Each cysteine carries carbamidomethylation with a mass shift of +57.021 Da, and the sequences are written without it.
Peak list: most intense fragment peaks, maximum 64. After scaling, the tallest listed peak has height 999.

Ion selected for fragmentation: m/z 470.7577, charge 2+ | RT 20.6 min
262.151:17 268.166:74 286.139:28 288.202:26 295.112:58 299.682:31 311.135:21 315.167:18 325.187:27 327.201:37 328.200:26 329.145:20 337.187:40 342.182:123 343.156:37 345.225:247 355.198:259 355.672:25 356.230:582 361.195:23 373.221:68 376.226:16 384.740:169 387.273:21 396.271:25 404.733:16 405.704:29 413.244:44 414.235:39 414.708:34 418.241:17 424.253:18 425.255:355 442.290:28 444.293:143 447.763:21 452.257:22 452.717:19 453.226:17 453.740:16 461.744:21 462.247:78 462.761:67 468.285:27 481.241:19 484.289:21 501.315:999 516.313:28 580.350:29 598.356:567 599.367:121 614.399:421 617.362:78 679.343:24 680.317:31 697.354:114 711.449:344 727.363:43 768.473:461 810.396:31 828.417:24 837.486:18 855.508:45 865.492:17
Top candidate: DNLPKEPK
ID confidence: 0.90
Theoretical neutral mass: 939.5025 Da; Error: -1.8 ppm; Explained intensity: 35%; Source protein: Aconitate hydratase (acnA, Q1DCK3); Species: Myxococcus xanthus; Observed mass: 939.501 Da; Cleavage: one end was not made by the enzyme
Ion assignments:
262.151 17 n/a
268.166 74 n/a
286.139 28 n/a
288.202 26 n/a
295.112 58 n/a
299.682 31 y5++
311.135 21 n/a
315.167 18 a3
325.187 27 internal-NLP
327.201 37 n/a
328.200 26 n/a
329.145 20 n/a
337.187 40 n/a
342.182 123 n/a
343.156 37 b3
345.225 247 n/a
355.198 259 y3-H2O
355.672 25 n/a
356.230 582 y6++
361.195 23 n/a
373.221 68 n/a
376.226 16 n/a
384.740 169 n/a
387.273 21 n/a
396.271 25 n/a
404.733 16 y7-NH3++
405.704 29 n/a
413.244 44 y7++
414.235 39 n/a
414.708 34 n/a
418.241 17 n/a
424.253 18 n/a
425.255 355 n/a
442.290 28 n/a
444.293 143 n/a
447.763 21 n/a
452.257 22 n/a
452.717 19 n/a
453.226 17 n/a
453.740 16 n/a
461.744 21 parent-H2O++
462.247 78 parent-NH3++
462.761 67 n/a
468.285 27 internal-LPKE
481.241 19 n/a
484.289 21 n/a
501.315 999 n/a
516.313 28 n/a
580.350 29 y5-H2O
598.356 567 y5
599.367 121 n/a
614.399 421 n/a
617.362 78 n/a
679.343 24 b6-H2O
680.317 31 b6-NH3
697.354 114 b6
711.449 344 y6
727.363 43 n/a
768.473 461 n/a
810.396 31 n/a
828.417 24 n/a
837.486 18 n/a
855.508 45 n/a
865.492 17 n/a

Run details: In terms of species, the sample is from Myxococcus xanthus DK 1622. Cleaved with trypsin. Spectra from Orbitrap Exploris 480, fragmentation method HCD.